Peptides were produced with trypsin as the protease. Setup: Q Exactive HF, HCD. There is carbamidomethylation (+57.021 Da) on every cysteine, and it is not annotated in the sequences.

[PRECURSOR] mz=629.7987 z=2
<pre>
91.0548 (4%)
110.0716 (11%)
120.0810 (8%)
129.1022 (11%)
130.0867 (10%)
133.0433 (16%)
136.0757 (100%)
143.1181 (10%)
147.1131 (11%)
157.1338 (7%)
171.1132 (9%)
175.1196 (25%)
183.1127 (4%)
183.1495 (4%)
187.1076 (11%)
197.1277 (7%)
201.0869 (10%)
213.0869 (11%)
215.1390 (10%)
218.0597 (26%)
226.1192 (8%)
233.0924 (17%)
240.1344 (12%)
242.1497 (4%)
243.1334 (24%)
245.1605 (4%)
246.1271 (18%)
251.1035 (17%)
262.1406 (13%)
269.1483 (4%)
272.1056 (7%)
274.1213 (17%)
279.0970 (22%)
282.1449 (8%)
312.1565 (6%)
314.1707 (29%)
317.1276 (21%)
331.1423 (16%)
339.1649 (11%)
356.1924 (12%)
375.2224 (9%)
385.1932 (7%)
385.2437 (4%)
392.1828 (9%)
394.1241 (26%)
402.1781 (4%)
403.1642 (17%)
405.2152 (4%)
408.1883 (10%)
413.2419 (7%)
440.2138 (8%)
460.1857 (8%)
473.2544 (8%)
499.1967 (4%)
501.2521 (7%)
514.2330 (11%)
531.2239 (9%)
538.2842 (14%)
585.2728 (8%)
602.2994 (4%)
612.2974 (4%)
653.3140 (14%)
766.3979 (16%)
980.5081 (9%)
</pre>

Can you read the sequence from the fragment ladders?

The neutral mass of the precursor (m/z 629.7987, 2+) is 1257.583 Da.

Start at 19.018 (water plus a proton) and follow the y series from the C-terminus:
y1 147.1131: +128.0953 = K
y2 262.1406: +115.0275 = D
y3 375.2224: +113.0818 = L/I
y4 538.2842: +163.0618 = Y
y5 653.3140: +115.0298 = D
y6 766.3979: +113.0839 = L/I
From the last y ion up to MH+: 492.19 = residues not identified by this step

From the N-terminus, the b series, with one proton (1.007) as its origin:
b2 279.0970: +278.0897 = possibly D + Y, or F + M, or M + M(+15.99) (order not shown)
b3 394.1241: +115.0271 = D

b 394.1241 plus y 766.3979 differs from the neutral mass plus two protons by 99.08 = V

Combined: <gap 278.0897>DVLDYLDK. These steps give only the mass of each gap. L = Leu or Ile.

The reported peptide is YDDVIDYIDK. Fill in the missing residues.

- YD: calculated 278.090, observed 278.0897
The peptide's calculated mass is 1257.576 Da.

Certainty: near certain
Ions assigned: 147.1131 y1 +K, 262.1406 y2 +D, 375.2224 y3 +I, 538.2842 y4 +Y, 653.3140 y5 +D, 766.3979 y6 +I, 279.0970 b2 +YD, 394.1241 b3 +D, 129.1022 y1-18, 130.0867 y1-17, 251.1035 a2, 392.1828 IDY internal, 136.0757 imm Y